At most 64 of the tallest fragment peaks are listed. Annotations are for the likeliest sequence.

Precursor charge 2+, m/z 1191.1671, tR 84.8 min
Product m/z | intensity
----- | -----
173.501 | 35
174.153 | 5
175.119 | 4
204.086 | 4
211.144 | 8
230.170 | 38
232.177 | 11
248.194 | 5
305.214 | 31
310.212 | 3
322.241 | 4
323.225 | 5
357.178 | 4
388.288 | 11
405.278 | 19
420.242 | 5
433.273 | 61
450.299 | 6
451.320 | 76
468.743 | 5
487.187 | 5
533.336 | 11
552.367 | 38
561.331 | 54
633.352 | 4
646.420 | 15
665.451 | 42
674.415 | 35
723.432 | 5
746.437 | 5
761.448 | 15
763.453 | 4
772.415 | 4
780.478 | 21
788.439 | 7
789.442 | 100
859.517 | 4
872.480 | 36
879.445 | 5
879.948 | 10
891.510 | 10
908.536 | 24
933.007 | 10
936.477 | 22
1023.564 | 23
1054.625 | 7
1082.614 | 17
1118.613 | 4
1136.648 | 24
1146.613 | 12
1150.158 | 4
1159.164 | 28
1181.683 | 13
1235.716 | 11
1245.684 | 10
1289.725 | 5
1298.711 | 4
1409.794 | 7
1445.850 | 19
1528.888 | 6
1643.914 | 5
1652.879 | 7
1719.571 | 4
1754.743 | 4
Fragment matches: 451.32 y(1) +K[TMTpro]; 552.37 y(2) +T; 665.45 y(3) +L; 780.48 y(4) +D; 908.54 y(5) +Q; 1023.56 y(6) +D; 1136.65 y(7) +L; 1235.72 y(8) +V; 1445.85 y(10) +PL; 723.43 y(10)++; 433.27 b(1) +[TMTpro]-Q; 561.33 b(2) +Q; 674.42 b(3) +L; 789.44 b(4) +D; 936.48 b(5) +M[Oxidation]; 1146.61 b(7) +PL; 1245.68 b(8) +V; 763.45 y(4)-NH3; 891.51 y(5)-NH3; 1528.89 y(11)-CH4SO; 788.44 y(11)-NH3++; 1643.91 y(12)-CH4SO; 772.42 b(4)-NH3; 872.48 b(5)-CH4SO; 1082.61 b(7)-CH4SO; 1181.68 b(8)-CH4SO; 1409.79 b(10)-CH4SO; 1652.88 b(12)-CH4SO; 405.28 a(1); 533.34 a(2); 646.42 a(3); 761.45 a(4); 1118.61 a(7); 1159.16 parent-CH4SO++; 211.14 PL internal; 310.21 PLV internal; 357.18 QLD internal; 305.21 cleaved tag
Best match: [TMTpro]-QQLDM[Oxidation]PLVLDQDLTK[TMTpro]
Match probability: 99%
Modifications: a TMTpro tag on the N-terminus, oxidation on M5 and a TMTpro tag on K15
Molecular formula: C92[13C]14H179N21[15N]4O33S
Theoretical neutral mass: 2380.3169 Da
Error: +1.2 ppm
Intensity explained: 80%
Bonds covered: 13 of 14
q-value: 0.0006
Organism: Rattus norvegicus
Order not fixed by the main ion series: P6-L7

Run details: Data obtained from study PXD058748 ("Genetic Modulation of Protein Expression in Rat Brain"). The sample under study is from Rattus norvegicus. The proteins were cleaved with trypsin. MS2 spectra: HCD, acquired on Orbitrap Fusion.